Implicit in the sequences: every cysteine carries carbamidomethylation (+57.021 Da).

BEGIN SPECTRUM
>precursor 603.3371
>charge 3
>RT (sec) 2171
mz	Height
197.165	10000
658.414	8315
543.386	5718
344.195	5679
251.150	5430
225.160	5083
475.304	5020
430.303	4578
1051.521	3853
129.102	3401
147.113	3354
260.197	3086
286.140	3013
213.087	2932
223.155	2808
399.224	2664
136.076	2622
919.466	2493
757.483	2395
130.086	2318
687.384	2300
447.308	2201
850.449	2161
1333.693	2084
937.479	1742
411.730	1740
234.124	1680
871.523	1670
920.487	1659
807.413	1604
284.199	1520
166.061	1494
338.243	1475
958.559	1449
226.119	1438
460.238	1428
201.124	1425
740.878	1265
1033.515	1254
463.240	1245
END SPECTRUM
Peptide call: [+26.0157]-VVLHPDYSNVDIGLIK (0.85)
Modified residues: an acetaldehyde adduct on the N-terminus; Calculated monoisotopic mass: 1806.9880 Da; Precursor error: +0.8 ppm; Matched intensity: 88%; Bonds covered: 12 of 15; Order not fixed by the main ion series: V1-V2, P5-D6, G13-L14
Explained peaks:
y(1)-H2O 129.102
y(1)-NH3 130.086
imm(Y) 136.076
y(1) 147.113
a(2) 197.165
PD internal 213.087
LH-CO internal 223.155
b(2) 225.160
LH internal 251.150
y(2) 260.197
IGL internal 284.199
DIG internal 286.140
b(3) 338.243
b(6) 2+ 344.195
DIGL internal 399.224
y(4) 430.303
a(4) 447.308
b(8)-H2O 2+ 460.238
b(4) 475.304
y(5) 543.386
y(6) 658.414
b(6) 687.384
y(7) 757.483
b(7) 850.449
y(8) 871.523
b(8)-H2O 919.466
b(8) 937.479
y(9) 958.559
b(9)-H2O 1033.515
b(9) 1051.521
y(12) 1333.693

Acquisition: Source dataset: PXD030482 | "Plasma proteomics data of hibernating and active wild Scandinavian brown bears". In terms of species, the sample is from Ursus arctos arctos. Experimental condition: material: blood plasma (EDTA); extract: 50K MWCO filter permeate. The digesting enzyme was trypsin. Mass spectrometer: Q Exactive HF. Fragmentation method: HCD.